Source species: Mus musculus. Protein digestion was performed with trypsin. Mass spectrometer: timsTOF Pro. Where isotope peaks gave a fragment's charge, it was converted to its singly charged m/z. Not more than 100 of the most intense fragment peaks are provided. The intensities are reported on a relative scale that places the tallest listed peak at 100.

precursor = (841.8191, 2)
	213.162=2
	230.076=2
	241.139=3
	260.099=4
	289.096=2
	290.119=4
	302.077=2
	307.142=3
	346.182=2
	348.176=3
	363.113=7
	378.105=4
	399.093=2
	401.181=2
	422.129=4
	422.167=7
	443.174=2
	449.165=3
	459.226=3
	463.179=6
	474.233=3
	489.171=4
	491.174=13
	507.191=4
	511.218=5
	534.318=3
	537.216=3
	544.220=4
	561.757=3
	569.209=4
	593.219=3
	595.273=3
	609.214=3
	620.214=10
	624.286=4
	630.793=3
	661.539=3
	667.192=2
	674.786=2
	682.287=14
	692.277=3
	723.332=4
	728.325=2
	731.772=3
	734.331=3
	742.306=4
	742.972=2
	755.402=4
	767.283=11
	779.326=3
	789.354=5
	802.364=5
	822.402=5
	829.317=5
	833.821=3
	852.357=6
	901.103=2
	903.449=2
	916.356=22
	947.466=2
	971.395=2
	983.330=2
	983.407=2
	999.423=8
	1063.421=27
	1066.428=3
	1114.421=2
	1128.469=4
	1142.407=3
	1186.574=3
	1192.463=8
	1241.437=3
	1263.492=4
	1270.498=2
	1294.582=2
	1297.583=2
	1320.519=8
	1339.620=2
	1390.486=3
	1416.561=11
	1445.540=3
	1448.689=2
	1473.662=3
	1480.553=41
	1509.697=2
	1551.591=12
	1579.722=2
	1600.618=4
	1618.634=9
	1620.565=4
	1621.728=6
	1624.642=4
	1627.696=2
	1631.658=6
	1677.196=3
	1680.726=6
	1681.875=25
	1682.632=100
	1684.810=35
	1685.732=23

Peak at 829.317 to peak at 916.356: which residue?
The peaks are 87.039 apart, matching serine (S) with residue mass 87.032.

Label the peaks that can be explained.
  289.096 AC[Carbamidomethyl]G internal
  290.119 y(2)-NH3
  307.142 y(2)
  363.113 b(3)
  422.167 y(3)
  463.179 a(5)
  491.174 b(5)
  569.209 y(4)
  620.214 b(6)
  682.287 y(5)
  731.772 y(12)-H2O++
  767.283 b(7)
  829.317 y(6)
  852.357 y(7)-CH4SO
  916.356 y(7)
  983.330 b(9)-H2O
  999.423 y(8)-CH4SO
  1063.421 y(8)
  1114.421 b(10)
  1128.469 y(9)-CH4SO
  1192.463 y(9)
  1263.492 y(10)
  1320.519 y(11)
  1416.561 y(12)-CH4SO
  1480.553 y(12)
  1551.591 y(13)
  1682.632 precursor

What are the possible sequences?
MAC[Carbamidomethyl]GAEFSM[Oxidation]LM[Oxidation]DC[Carbamidomethyl]K [0.99]

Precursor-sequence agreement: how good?
Calc. m/z 841.8212, error -2.5 ppm.

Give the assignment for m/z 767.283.
m/z 767.283 represents b(7), namely the first 7 residues (MACGAEF), charge 1+.

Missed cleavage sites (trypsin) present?
The peptide contains none.

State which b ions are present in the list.
b3, b5, b6, b7 and b10.